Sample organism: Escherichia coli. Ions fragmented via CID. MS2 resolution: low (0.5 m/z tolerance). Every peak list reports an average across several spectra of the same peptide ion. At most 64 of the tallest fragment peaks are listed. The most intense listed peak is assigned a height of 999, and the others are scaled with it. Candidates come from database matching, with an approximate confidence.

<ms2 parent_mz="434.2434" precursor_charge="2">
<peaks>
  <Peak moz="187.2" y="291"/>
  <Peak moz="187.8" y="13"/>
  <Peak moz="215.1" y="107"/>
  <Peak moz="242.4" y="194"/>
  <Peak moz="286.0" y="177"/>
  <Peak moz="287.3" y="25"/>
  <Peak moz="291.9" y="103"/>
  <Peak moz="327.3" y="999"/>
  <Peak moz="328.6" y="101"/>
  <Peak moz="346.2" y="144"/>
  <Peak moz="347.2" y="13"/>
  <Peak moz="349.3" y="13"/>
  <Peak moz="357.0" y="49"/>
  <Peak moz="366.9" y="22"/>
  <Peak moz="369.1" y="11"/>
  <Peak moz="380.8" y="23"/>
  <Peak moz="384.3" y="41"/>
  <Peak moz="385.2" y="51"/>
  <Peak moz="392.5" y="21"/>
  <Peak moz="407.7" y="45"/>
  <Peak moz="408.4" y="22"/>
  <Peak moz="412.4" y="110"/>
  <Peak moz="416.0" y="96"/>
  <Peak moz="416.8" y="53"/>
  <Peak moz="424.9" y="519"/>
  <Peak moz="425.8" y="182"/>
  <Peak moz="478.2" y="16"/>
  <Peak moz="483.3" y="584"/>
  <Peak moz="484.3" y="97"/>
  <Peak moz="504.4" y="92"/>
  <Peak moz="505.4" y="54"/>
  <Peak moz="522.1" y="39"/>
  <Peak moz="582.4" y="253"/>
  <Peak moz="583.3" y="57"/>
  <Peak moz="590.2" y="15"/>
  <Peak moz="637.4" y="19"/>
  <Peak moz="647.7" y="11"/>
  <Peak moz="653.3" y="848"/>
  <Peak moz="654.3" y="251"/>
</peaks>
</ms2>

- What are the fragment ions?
  y3	346.2
y4	483.3
y4++	242.4
y5	582.4
y5++	291.9
y6	653.3
y6++	327.3
b2	215.1
b3	286.0
b4	385.2
b5	522.1
b5-H2O	504.4
a2	187.2
prec-H2O++	424.9
y4 isotope	484.3
y5 isotope	583.3
y6 isotope	654.3

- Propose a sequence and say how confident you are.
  {"TIAVHNGR": "99%"}